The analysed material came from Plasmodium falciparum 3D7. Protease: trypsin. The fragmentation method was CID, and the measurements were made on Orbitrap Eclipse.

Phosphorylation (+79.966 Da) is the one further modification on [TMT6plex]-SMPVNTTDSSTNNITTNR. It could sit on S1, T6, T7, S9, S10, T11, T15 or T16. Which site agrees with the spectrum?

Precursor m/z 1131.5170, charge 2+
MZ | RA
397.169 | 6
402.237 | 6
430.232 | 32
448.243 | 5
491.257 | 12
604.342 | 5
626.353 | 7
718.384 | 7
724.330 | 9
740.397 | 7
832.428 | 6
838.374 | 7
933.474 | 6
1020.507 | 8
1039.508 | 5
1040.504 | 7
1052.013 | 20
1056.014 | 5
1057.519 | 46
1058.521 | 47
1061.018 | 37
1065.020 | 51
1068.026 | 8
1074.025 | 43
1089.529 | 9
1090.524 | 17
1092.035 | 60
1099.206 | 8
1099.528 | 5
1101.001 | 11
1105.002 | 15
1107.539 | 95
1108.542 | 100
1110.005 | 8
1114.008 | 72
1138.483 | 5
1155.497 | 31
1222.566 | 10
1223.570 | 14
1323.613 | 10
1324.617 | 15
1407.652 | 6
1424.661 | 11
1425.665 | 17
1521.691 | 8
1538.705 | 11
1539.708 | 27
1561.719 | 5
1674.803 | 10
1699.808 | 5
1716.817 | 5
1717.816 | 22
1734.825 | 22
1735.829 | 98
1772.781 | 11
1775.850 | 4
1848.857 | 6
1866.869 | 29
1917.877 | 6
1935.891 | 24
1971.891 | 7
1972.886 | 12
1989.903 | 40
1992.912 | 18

The answer is S1, corresponding to [TMT6plex]-S[Phospho]MPVNTTDSSTNNITTNR. A fit to y13 at 1424.661, y14 at 1538.705 and y16 at 1734.825 is obtained with S1 and not with T6. The assignment to S1 agrees with y13 at 1424.661, y14 at 1538.705 and y16 at 1734.825, while the assignment to T7 does not. Compatible with y10 at 1107.539, b8 at 1155.497 and y16 at 1734.825: S1. Not compatible: S9.

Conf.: 0.99
Fragment annotation: {"y4": 491.257, "y5": 604.342, "y6": 718.384, "y7": 832.428, "y8": 933.474, "y9": 1020.507, "y10": 1107.539, "y11": 1222.566, "y12": 1323.613, "y13": 1424.661, "y14": 1538.705, "y16": 1734.825, "b1": 397.169, "b4": 724.330, "b5": 838.374, "b8": 1155.497, "y10-H2O": 1089.529, "y14-NH3": 1521.691, "y16-H2O": 1716.817, "b2-H3PO4": 430.232, "b4-H3PO4": 626.353, "b5-H3PO4": 740.397, "b8-H3PO4": 1057.519, "b8-H3PO4 iso1": 1058.521, "y10 iso1": 1108.542, "y11 iso1": 1223.570, "y12 iso1": 1324.617, "y13 iso1": 1425.665}